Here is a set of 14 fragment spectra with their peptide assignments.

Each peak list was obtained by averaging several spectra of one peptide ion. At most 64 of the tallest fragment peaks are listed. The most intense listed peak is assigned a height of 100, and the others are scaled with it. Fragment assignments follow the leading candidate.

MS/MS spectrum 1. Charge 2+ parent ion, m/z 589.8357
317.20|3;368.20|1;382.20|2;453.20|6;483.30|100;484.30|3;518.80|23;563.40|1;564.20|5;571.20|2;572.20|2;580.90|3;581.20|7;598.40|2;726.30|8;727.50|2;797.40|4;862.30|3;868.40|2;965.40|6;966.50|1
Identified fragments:
- 317.20: y(3) +AAR
- 726.30: y(7)
- 797.40: y(8) +A
- 965.40: y(10) +PA
- 518.80: y(11)++ +A
- 453.20: b(6)
- 862.30: b(10)
- 564.20: b(7)-NH3
- 483.30: y(10)++ or y(5)-H2O
- 580.90: precursor-H2O++
- 966.50: y(10) isotope
Call: AAAPAAQPALAAR
How sure: confident
Other possibilities: -
Monoisotopic mass: 1177.6568 Da | From protein: Dihydrolipoyllysine-residue succinyltransferase component of 2-oxoglutarate dehydrogenase complex (sucB, P0AFG6)

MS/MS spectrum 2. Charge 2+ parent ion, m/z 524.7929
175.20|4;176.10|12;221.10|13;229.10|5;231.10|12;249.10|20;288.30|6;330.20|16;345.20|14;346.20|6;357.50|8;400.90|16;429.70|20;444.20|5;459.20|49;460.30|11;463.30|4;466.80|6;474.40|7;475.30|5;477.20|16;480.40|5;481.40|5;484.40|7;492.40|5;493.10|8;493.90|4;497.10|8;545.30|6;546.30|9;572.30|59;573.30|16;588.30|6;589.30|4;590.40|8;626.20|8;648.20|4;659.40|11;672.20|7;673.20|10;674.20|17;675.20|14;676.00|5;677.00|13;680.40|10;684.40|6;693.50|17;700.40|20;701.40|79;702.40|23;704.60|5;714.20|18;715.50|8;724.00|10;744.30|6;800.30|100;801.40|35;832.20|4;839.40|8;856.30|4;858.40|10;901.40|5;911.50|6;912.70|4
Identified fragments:
- 175.20: y(1) +R
- 288.30: y(2) +I
- 345.20: y(3) +G
- 459.20: y(4) +N
- 572.30: y(5) +L
- 701.40: y(6) +E
- 800.30: y(7) +V
- 400.90: y(7)++
- 901.40: y(8) +T
- 249.10: b(2) +FT
- 477.20: b(4) +VE
- 590.40: b(5) +L
- 684.40: y(6)-NH3
- 231.10: b(2)-H2O
- 330.20: b(3)-H2O
- 744.30: b(7)-NH3
- 221.10: a(2)
- 460.30: y(4) isotope
- 573.30: y(5) isotope
- 702.40: y(6) isotope
- 801.40: y(7) isotope
Call: FTVELNGIR
How sure: confident
Other possibilities: -
Monoisotopic mass: 1047.5713 Da | From protein: Small ribosomal subunit protein bS1 (rpsA, P0AG67)

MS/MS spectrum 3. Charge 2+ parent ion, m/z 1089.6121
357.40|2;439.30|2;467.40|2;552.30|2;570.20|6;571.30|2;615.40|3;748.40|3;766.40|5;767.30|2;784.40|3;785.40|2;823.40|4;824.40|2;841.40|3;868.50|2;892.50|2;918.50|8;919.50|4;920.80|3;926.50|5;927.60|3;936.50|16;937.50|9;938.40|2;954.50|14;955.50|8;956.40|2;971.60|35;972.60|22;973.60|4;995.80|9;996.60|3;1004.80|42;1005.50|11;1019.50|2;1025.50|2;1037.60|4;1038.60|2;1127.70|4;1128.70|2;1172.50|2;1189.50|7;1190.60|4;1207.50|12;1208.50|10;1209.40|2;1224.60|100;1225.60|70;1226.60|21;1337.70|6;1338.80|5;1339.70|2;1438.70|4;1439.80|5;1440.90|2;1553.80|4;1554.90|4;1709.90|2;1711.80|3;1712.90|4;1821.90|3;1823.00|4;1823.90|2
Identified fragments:
- 971.60: y(8)
- 1127.70: y(10) +GV
- 1224.60: y(11) +P
- 1337.70: y(12) +L
- 1438.70: y(13) +T
- 1553.80: y(14) +D
- 1711.80: y(16) +GT
- 1004.80: y(20)++
- 841.40: b(10)
- 1207.50: b(14)
- 823.40: b(10)-H2O
- 936.50: b(11)-H2O
- 1189.50: b(14)-H2O
- 954.50: y(8)-NH3 or b(11)
- 824.40: b(10)-H2O isotope
- 937.50: b(11)-H2O isotope
- 972.60: y(8) isotope
- 1128.70: y(10) isotope
- 1190.60: b(14)-H2O isotope
- 1208.50: b(14) isotope
- 1225.60: y(11) isotope
- 1338.80: y(12) isotope
- 1554.90: y(14) isotope
- 1712.90: y(16) isotope
Call: GLPAGAGTDTLPGVPYQILPLK
How sure: confident
Other possibilities: -
Monoisotopic mass: 2177.2096 Da | From protein: Sensor protein KdpD (kdpD, P21865)

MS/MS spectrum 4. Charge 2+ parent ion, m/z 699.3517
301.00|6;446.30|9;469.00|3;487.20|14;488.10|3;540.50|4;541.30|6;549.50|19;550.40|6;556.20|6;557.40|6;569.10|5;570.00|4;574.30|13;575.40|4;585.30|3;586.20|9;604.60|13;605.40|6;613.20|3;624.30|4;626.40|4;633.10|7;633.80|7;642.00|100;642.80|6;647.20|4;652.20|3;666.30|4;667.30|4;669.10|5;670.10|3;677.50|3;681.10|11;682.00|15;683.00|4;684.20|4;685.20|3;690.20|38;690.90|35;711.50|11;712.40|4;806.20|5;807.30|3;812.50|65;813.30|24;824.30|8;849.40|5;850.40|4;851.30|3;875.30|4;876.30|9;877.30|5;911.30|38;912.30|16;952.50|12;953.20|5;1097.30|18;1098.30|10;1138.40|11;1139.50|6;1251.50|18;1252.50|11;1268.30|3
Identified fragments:
- 446.30: y(3) +WLK
- 574.30: y(4) +Q
- 711.50: y(5) +H
- 812.50: y(6) +T
- 911.30: y(7) +V
- 1097.30: y(8) +W
- 549.50: y(8)++
- 642.00: y(10)++ +GQ
- 301.00: b(3) +DGQ
- 487.20: b(4) +W
- 586.20: b(5) +V
- 824.30: b(7) +TH
- 952.50: b(8) +Q
- 1138.40: b(9) +W
- 1251.50: b(10) +L
- 556.20: y(4)-H2O
- 557.40: y(4)-NH3
- 469.00: b(4)-H2O
- 569.10: b(5)-NH3
- 806.20: b(7)-H2O
- 690.20: precursor-H2O++
- 488.10: b(4) isotope
- 575.40: y(4) isotope
- 712.40: y(5) isotope
- 912.30: y(7) isotope
- 1098.30: y(8) isotope
- 1139.50: b(9) isotope
- 1252.50: b(10) isotope
Call: DGQWVTHQWLK
How sure: confident
Other possibilities: -
Monoisotopic mass: 1396.6888 Da | From protein: 2,3,4,5-tetrahydropyridine-2,6-dicarboxylate N-succinyltransferase (dapD, P0A9D8)

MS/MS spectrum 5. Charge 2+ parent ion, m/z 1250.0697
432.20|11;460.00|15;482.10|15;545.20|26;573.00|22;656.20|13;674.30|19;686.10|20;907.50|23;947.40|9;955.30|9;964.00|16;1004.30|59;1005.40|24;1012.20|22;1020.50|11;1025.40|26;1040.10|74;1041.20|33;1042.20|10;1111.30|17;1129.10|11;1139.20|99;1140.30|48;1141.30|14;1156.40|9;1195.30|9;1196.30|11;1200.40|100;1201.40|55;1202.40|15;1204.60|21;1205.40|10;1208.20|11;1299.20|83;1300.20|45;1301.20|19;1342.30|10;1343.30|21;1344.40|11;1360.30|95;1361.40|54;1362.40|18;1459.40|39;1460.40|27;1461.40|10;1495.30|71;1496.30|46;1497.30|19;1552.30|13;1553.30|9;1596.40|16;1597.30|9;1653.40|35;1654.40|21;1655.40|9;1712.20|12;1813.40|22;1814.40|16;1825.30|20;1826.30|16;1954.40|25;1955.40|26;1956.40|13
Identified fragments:
- 432.20: y(4)
- 545.20: y(5) +L
- 674.30: y(6) +E
- 947.40: y(8) +C[Carbamidomethyl]I
- 1004.30: y(9) +G
- 1200.40: y(11) +PV
- 1360.30: y(12) +C[Carbamidomethyl]
- 1459.40: y(13) +V
- 1596.40: y(14) +H
- 1653.40: y(15) +G
- 1813.40: y(16) +C[Carbamidomethyl]
- 907.50: y(16)++
- 964.00: y(17)++ +L
- 1020.50: y(18)++ +L
- 1129.10: y(20)++ +GC[Carbamidomethyl]
- 460.00: b(4)
- 573.00: b(5) +L
- 686.10: b(6) +L
- 1040.10: b(9) +C[Carbamidomethyl]GH
- 1139.20: b(10) +V
- 1299.20: b(11) +C[Carbamidomethyl]
- 1495.30: b(13) +PV
- 1552.30: b(14) +G
- 1712.20: b(15) +C[Carbamidomethyl]
- 1825.30: b(16) +I
- 1954.40: b(17) +E
- 1342.30: y(12)-H2O
- 1343.30: y(12)-NH3
- 1012.20: a(9)
- 1111.30: a(10)
- 1005.40: y(9) isotope
- 1041.20: b(9) isotope
- 1140.30: b(10) isotope
- 1201.40: y(11) isotope
- 1300.20: b(11) isotope
- 1344.40: y(12)-NH3 isotope
- 1361.40: y(12) isotope
- 1460.40: y(13) isotope
- 1496.30: b(13) isotope
- 1553.30: b(14) isotope
- 1597.30: y(14) isotope
- 1654.40: y(15) isotope
- 1814.40: y(16) isotope
- 1826.30: b(16) isotope
- 1955.40: b(17) isotope
Call: C[Pyro-carbamidomethyl]VGC[Carbamidomethyl]LLC[Carbamidomethyl]GHVC[Carbamidomethyl]PVGC[Carbamidomethyl]IELGEVK
How sure: confident
Other possibilities: -
Monoisotopic mass: 2498.1249 Da | From protein: NAD-dependent dihydropyrimidine dehydrogenase subunit PreA (preA, P25889)

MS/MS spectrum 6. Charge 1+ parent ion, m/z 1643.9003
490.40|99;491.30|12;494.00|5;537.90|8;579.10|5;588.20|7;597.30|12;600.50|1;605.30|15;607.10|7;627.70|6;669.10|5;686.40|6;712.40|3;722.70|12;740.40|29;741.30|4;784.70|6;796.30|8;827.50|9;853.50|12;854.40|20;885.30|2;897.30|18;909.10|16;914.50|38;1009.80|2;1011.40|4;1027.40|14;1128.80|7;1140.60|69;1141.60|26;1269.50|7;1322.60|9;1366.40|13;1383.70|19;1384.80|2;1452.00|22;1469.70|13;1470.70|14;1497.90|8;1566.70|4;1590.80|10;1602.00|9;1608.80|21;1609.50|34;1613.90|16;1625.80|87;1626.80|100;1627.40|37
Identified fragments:
- 490.40: y(4)
- 605.30: y(5) +D
- 914.50: y(8) +PVI
- 1027.40: y(9) +L
- 1140.60: y(10) +L
- 1383.70: y(12) +NE
- 827.50: b(7)
- 1469.70: b(13)
- 712.40: b(6)-H2O
- 1625.80: precursor-H2O
- 1626.80: precursor-NH3
- 491.30: y(4) isotope
- 1141.60: y(10) isotope
- 1384.80: y(12) isotope
- 1470.70: b(13) isotope
Call: FINELLPVIDSLDR
How sure: confident
Other possibilities: -
Monoisotopic mass: 1642.8930 Da | From protein: Protein GrpE (grpE, P09372)

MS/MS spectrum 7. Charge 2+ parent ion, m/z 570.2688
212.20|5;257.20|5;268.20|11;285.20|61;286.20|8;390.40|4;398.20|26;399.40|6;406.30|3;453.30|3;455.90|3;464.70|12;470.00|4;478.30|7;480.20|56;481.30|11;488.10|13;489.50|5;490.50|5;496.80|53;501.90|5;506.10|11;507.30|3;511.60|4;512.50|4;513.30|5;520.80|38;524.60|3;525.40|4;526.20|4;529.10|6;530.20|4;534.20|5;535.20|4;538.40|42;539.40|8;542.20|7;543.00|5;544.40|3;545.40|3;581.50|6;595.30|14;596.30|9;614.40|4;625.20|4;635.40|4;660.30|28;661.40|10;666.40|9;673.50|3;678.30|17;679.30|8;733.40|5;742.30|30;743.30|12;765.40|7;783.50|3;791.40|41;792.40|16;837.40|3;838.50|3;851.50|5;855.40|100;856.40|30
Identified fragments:
- 480.20: y(4)
- 595.30: y(5) +D
- 742.30: y(6) +M[Oxidation]
- 855.40: y(7) +L
- 496.80: y(8)++ +H
- 285.20: b(2) +FH
- 398.20: b(3) +L
- 545.40: b(4) +M[Oxidation]
- 660.30: b(5) +D
- 837.40: y(7)-H2O
- 257.20: a(2)
- 399.40: b(3) isotope
- 481.30: y(4) isotope
- 661.40: b(5) isotope
- 743.30: y(6) isotope
- 856.40: y(7) isotope
Call: FHLM[Oxidation]DFGTR
How sure: confident
Other possibilities: -
Monoisotopic mass: 1138.5230 Da | From protein: Nicotinate phosphoribosyltransferase (pncB, P18133)

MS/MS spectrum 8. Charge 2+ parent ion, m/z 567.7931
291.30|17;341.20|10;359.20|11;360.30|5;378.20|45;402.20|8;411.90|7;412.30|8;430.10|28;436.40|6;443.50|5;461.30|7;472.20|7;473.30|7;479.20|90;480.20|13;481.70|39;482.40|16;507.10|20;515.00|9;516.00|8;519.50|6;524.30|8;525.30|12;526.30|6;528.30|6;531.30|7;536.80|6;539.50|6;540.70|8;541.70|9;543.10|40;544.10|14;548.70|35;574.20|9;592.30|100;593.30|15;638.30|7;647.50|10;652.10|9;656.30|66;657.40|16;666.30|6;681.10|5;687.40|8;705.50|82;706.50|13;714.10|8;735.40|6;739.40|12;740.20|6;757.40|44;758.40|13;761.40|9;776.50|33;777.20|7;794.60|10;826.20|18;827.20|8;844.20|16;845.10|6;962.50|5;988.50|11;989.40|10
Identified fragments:
- 291.30: y(3) +GSK
- 378.20: y(4) +S
- 479.20: y(5) +T
- 592.30: y(6) +L
- 705.50: y(7) +L
- 776.50: y(8) +A
- 962.50: y(9) +W
- 481.70: y(9)++
- 539.50: y(10)++ +D
- 359.20: b(3) +GDW
- 430.10: b(4) +A
- 543.10: b(5) +L
- 656.30: b(6) +L
- 757.40: b(7) +T
- 988.50: b(10) +SGS
- 461.30: y(5)-H2O
- 687.40: y(7)-H2O
- 341.20: b(3)-H2O
- 412.30: b(4)-H2O
- 525.30: b(5)-H2O
- 638.30: b(6)-H2O
- 739.40: b(7)-H2O
- 402.20: a(4)
- 480.20: y(5) isotope
- 544.10: b(5) isotope
- 593.30: y(6) isotope
- 657.40: b(6) isotope
- 706.50: y(7) isotope
- 758.40: b(7) isotope
Call: GDWALLTSGSK
How sure: confident
Other possibilities: -
Monoisotopic mass: 1133.5717 Da | From protein: Protein MalY (malY, P23256)

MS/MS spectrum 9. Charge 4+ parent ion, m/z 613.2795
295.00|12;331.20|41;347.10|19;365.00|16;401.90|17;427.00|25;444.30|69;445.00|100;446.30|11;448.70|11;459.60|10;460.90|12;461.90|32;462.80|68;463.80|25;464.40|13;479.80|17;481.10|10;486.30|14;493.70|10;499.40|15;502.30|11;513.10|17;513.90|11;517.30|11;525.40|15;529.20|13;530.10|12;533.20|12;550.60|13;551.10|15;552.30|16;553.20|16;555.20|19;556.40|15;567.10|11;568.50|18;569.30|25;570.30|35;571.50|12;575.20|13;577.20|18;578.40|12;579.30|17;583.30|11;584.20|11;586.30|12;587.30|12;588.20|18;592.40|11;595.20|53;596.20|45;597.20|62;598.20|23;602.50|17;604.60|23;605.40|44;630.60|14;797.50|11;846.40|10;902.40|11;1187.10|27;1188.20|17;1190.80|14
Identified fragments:
- 551.10: y(5)
- 583.30: y(11)++
- 588.20: b(6)
- 533.20: y(5)-H2O
- 570.30: b(6)-H2O
Call: EAMQAGAHYVGGLDPTSVDGAM[Oxidation]EK
How sure: fairly confident
Other possibilities: -
Monoisotopic mass: 2449.0890 Da | From protein: Uncharacterized protein YahJ (yahJ, P77554)

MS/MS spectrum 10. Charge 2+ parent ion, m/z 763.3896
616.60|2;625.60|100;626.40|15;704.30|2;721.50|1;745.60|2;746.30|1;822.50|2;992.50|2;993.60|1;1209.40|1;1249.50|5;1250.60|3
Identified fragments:
- 822.50: y(7)
- 992.50: y(9) +GL
- 625.60: y(11)++ +PC[Carbamidomethyl]
- 993.60: y(9) isotope
Call: FEPC[Carbamidomethyl]GLTQLYGLK
How sure: fairly confident
Other possibilities: -
Monoisotopic mass: 1524.7647 Da | From protein: Glycogen synthase (glgA, P0A6U8)

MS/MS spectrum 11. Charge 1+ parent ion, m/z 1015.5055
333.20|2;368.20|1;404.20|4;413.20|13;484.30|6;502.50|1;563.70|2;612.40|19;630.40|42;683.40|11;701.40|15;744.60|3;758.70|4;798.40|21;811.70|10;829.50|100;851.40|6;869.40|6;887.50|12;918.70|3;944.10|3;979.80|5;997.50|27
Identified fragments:
- 333.20: y(3) +DAK
- 630.40: y(6) +PEA
- 829.50: y(8) +AK
- 683.40: b(7)
- 798.40: b(8) +D
- 869.40: b(9) +A
- 368.20: b(4)-H2O
- 851.40: b(9)-H2O
- 612.40: b(6) or y(6)-H2O
- 997.50: precursor-H2O
Call: ADAKPEADAK
How sure: confident
Other possibilities: -
Monoisotopic mass: 1014.4982 Da | From protein: FKBP-type peptidyl-prolyl cis-trans isomerase FkpA (fkpA, P45523)

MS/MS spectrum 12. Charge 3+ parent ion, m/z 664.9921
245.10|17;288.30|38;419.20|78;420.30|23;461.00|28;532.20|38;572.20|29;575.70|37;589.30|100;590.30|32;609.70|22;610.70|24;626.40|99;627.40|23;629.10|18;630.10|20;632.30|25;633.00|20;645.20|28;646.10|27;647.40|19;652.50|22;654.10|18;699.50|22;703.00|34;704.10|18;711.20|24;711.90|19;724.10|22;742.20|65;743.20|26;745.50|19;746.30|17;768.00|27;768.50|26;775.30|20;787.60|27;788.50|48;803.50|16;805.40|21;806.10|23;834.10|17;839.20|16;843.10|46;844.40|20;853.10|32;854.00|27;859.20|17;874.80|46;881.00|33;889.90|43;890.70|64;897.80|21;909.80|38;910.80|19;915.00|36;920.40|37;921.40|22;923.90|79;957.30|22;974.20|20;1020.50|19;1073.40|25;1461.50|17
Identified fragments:
- 288.30: y(2) +LR
- 419.20: y(3) +M
- 532.20: y(4) +L
- 589.30: y(5) +G
- 805.40: y(7) +ES
- 920.40: y(8) +D
- 575.70: y(10)++ +MV
- 626.40: y(11)++ +T
- 711.20: y(13)++ +GL
- 768.00: y(14)++ +L
- 889.90: y(16)++ +DE
- 572.20: b(5)
- 629.10: b(6) +G
- 742.20: b(7) +L
- 1073.40: b(10) +TMV
- 703.00: b(13)++ +DES
- 1461.50: b(14) +G
- 853.10: b(16)++ +LM
- 909.80: b(17)++ +L
- 844.40: b(16)-H2O++
- 420.30: y(3) isotope
- 590.30: y(5) isotope
- 743.20: b(7) isotope
- 921.40: y(8) isotope
Call: DVDELGLTMVDESGLMLR
How sure: confident
Other possibilities: -
Monoisotopic mass: 1991.9544 Da | From protein: HTH-type transcriptional repressor FabR (fabR, P0ACU5)

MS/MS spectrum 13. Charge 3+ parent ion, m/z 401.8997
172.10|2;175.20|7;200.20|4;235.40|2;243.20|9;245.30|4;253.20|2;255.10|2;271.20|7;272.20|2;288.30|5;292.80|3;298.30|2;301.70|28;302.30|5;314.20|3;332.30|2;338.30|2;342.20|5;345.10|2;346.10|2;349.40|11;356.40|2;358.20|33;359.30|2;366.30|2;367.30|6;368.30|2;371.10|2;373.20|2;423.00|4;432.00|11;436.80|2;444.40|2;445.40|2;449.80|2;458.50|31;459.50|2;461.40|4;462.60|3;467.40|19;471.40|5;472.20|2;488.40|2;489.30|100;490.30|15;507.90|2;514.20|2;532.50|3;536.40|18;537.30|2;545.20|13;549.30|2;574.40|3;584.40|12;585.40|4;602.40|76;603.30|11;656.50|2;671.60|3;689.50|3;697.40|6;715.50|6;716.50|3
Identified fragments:
- 175.20: y(1) +R
- 288.30: y(2) +L
- 432.00: y(7)++
- 467.40: y(8)++ +A
- 545.20: y(10)++ +GV
- 172.10: b(3) +GGG
- 342.20: b(5) +VA
- 536.40: y(10)-H2O++
- 243.20: a(4)
- 301.70: b(7)++ or y(5)++
- 349.40: b(8)-H2O++ or y(6)-H2O++
- 358.20: y(6)++ or b(8)++
- 458.50: y(8)-H2O++ or b(10)++
- 489.30: y(4) or b(6)
- 584.40: y(5)-H2O or b(7)-H2O
- 602.40: y(5) or b(7)
Call: GGGVAFLLSNLR
How sure: confident
Other possibilities: -
Monoisotopic mass: 1202.6772 Da | From protein: Ribonucleoside-diphosphate reductase 2 subunit alpha (nrdE, P39452)

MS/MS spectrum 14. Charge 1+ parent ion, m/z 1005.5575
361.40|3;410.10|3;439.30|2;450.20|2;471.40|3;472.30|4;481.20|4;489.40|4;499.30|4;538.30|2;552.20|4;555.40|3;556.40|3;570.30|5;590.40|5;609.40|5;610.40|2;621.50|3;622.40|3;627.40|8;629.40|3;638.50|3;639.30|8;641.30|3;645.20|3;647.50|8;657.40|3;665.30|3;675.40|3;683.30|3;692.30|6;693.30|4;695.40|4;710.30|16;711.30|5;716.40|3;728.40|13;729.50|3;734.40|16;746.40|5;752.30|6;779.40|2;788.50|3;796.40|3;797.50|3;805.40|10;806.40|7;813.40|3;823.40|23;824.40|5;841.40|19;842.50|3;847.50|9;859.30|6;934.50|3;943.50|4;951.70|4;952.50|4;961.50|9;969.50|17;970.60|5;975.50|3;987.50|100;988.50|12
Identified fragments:
- 734.40: y(7)
- 847.50: y(8) +L
- 728.40: b(8)-H2O
- 841.40: b(9)-H2O
- 987.50: precursor-H2O
- 729.50: b(8)-H2O isotope
- 842.50: b(9)-H2O isotope
Call: ASLSGTQTIK
How sure: confident
Other possibilities: -
Monoisotopic mass: 1004.5502 Da | From protein: Chaperone protein ClpB (clpB, P63284)

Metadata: The sample originates from Escherichia coli. MS/MS fragmentation: CID. Fragment masses are of low resolution, good to about 0.5 m/z.